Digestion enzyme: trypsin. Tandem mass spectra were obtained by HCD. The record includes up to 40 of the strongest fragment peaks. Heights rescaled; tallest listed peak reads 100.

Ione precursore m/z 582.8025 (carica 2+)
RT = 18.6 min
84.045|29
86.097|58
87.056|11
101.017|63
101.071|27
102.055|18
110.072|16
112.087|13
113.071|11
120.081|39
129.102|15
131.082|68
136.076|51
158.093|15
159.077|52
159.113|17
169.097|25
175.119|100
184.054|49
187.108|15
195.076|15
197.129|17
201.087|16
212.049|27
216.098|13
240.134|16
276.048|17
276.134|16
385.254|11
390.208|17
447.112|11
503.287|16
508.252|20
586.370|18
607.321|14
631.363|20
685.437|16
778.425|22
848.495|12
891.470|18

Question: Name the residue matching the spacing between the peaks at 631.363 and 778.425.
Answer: Gap 147.062: phenylalanine (F), residue mass 147.068.

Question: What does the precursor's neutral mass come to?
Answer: Mass (neutral) 1163.590 Da, computed as (m/z − 1.00728) × 2.

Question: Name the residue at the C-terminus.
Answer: Arginine (R).

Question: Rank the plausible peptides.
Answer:
#1 VSAEFQLSAGR (firm, 99%)

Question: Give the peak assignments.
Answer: 175.119: y1+, 390.208: y4+, 503.287: y5+, 631.363: y6+, 778.425: y7+, 187.108: b2+, 158.093: y1-NH3+, 169.097: b2-H2O+, 240.134: b3-H2O+, 159.113: a2+, 216.098: internal-SAG, 84.045: Imm-E-H2O, 86.097: Imm-L/I, 101.071: Imm-Q, 102.055: Imm-E, 112.087: Imm-R-NH3, 120.081: Imm-F

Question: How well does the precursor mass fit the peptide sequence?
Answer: Referenced to the computed m/z of 582.8040, the error is -2.6 ppm.

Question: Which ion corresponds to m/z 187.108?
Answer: Peak at m/z 187.108, assigned b2+: the first 2 residues (VS), charge 1+.

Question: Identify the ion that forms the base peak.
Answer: The peak at m/z 175.119 comes from y1+, that is, the last residue (R), charge 1+.

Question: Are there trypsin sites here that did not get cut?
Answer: No.